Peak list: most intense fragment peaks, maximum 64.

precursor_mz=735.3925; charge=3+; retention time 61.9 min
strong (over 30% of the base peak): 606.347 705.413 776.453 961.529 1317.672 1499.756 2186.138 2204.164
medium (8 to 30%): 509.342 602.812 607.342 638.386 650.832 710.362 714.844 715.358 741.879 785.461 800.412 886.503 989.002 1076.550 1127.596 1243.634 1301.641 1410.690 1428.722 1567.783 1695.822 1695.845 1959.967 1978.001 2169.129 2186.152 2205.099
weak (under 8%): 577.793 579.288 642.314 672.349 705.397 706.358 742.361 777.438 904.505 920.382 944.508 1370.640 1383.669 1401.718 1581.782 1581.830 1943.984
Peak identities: y6 at 606.35, y7 +V at 705.41, y8 +A at 776.45, y9 +Q at 904.51, y10 +G at 961.53, y11 +D at 1076.55, y12^2 +Q at 602.81, y14^2 +TN at 710.36, y16 +EF at 1695.82, y19^2 +PAL at 989.00, b5 at 509.34, b6 +E at 638.39, b7 +F at 785.46, b8 +T at 886.50, b11 +NQD at 1243.63, b12^2 +G at 650.83, b13 +Q at 1428.72, b14 +A at 1499.76, y10-NH3 at 944.51, y13-NH3 at 1301.64, y14-H2O at 1401.72, y19-NH3 at 1959.97, b12-NH3^2 at 642.31, b13-H2O at 1410.69, b13-NH3^2 at 706.36, b14-NH3^2 at 741.88, b15-NH3 at 1581.78, precursor at 2204.16
Proposed peptide: KVPALEFTNQDGQAVSTASLK
Confidence in the match: high, 99%
Modifications: none
Calculated mass: 2203.1485 Da
Backbone bonds with an ion: 12 of 20
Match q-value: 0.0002
Neutral mass: 2203.156 Da
Order not shown by the fragments: K1-V2, P3-L5, S16-K21

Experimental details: The digesting enzyme was trypsin. Instrument for these spectra: timsTOF HT.